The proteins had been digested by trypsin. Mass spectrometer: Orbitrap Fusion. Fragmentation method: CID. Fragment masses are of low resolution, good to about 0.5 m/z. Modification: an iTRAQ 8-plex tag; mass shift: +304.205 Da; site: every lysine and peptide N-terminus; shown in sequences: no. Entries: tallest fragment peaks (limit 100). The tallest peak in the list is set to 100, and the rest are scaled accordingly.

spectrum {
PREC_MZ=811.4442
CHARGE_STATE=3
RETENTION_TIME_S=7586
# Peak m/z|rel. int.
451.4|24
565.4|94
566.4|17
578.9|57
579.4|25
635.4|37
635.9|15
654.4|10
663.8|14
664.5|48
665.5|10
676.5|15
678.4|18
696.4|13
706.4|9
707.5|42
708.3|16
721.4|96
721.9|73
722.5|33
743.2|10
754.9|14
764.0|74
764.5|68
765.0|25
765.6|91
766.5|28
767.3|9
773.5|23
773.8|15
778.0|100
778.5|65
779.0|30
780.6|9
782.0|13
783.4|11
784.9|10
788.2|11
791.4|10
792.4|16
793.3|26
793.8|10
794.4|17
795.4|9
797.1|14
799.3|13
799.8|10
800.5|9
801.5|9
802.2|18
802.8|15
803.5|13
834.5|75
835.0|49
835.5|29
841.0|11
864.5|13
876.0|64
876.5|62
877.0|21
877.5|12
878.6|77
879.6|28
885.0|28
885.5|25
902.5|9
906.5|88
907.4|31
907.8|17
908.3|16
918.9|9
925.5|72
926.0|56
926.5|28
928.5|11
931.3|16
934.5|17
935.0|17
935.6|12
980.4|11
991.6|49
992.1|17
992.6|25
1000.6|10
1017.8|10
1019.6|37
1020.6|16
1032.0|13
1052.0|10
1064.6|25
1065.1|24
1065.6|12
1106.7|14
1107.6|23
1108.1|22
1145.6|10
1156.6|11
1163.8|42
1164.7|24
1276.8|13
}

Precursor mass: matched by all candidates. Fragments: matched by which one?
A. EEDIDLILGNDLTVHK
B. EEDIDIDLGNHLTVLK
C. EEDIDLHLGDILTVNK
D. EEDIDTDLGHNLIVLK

It is C, EEDIDLHLGDILTVNK.

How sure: high
Ions assigned:
  778.0 b11²⁺
  721.4 b10²⁺
  565.4 y2
  765.6 y4
  906.5 b5
  878.6 y5
  834.5 b12²⁺
  764.0 y11²⁺
  578.9 b7²⁺
  991.6 y6 or b15²⁺
  664.5 y3
  707.5 y10²⁺
  1163.8 y8
  635.4 b8²⁺
  1019.6 b6
  907.4 b5 13C
  879.6 y5 13C
  885.0 b13²⁺
  766.5 y4 13C
  451.4 y1
  1164.7 y8 13C
  773.5 b4-H2O
  678.4 b3
  934.5 b14²⁺
  566.4 y2 13C
  1020.6 b6 13C
  663.8 b9²⁺
  1106.7 y7
  1276.8 y9
  1156.6 b7
  665.5 y3 13C
  791.4 b4